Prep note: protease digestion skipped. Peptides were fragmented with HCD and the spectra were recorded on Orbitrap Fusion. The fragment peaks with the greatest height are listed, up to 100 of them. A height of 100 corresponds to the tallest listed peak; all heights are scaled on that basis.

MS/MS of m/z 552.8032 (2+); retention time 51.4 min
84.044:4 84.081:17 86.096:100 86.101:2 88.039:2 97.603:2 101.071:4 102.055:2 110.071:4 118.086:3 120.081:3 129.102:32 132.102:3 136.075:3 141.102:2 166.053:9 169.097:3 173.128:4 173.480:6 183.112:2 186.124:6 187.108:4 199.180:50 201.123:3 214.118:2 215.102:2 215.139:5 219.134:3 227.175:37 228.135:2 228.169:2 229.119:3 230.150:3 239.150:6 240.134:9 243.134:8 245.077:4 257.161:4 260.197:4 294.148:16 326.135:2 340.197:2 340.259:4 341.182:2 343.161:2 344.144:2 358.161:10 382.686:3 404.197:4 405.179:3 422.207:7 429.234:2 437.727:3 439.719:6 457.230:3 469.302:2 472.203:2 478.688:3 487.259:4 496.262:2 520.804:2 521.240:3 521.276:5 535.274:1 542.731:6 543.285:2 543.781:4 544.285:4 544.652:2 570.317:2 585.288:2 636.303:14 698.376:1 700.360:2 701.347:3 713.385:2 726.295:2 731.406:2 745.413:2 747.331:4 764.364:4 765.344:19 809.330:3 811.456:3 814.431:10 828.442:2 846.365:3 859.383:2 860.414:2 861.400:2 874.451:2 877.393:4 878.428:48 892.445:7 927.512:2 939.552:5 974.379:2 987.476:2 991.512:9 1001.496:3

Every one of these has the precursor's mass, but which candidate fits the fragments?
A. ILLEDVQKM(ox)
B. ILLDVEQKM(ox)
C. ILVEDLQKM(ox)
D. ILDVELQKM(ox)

Option A.

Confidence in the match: 99%
Fragment assignments: immonium L/I (86.096) | a2 (199.180) | y7 (878.428) | b2 (227.175) | y6 (765.344) | immonium K-NH3 (84.081) | y2 (294.148) | y5 (636.303) | int LED (358.161) | y7-CH4SO (814.431) | y1 (166.053) | y8 (991.512) | int LE (243.134) | y3 (422.207) | y7(2+) (439.719) | y4 (521.276) | int LE-CO (215.139) | b8 (939.552) | y3-H2O (404.197) | immonium E-H2O (84.044) | int DV-CO (187.108) | prec-NH3(2+) (544.285) | int ED (245.077) | int QK (257.161) | y8-H2O(2+) (487.259) | immonium Q (101.071) | b3 (340.259) | y6-H2O (747.331) | y6-CH4SO (701.347) | y2-CH4SO (230.150) | y3-NH3 (405.179) | b7 (811.456) | int LEDV (457.230) | int DVQ (343.161) | b4 (469.302) | immonium E (102.055) | int DV (215.102) | immonium D (88.039) | int VQ (228.135) | prec-CH4SO(2+) (520.804) | int EDVQ (472.203) | y8-CH4SO (927.512) | int EDV-H2O (326.135) | int EDV (344.144) | y8(2+) (496.262) | y7-H2O (860.414) | y7-NH3 (861.400)